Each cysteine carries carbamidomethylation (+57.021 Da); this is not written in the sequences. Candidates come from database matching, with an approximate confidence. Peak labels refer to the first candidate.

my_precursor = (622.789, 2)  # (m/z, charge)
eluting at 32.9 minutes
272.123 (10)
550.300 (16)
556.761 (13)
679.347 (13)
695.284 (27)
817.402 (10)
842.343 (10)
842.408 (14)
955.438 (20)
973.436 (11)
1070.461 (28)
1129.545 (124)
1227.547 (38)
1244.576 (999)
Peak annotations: 1244.576 [parent], 1129.545 [y8], 1070.461 [b8], 695.284 [b5], 955.438 [b7], 550.300 [y4], 842.408 [y6], 556.761 [y8-17^2+], 679.347 [y5], 973.436 [y7], 842.343 [b6]
Candidates, best first:
#1 DRMYEFLDR (99%)
Calculated mass: 1243.5656 Da; Bond coverage: 8 of 8; Species: Caulobacter vibrioides; Measured neutral mass: 1243.563 Da; Residues the ladder does not order: none

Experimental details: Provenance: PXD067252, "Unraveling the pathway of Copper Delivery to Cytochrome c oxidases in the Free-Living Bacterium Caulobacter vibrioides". The sample derives from Caulobacter vibrioides NA1000. Sample conditions: strain: NA1000; material: whole cells. Proteins were cut into peptides with trypsin. Instrument for these spectra: timsTOF Pro.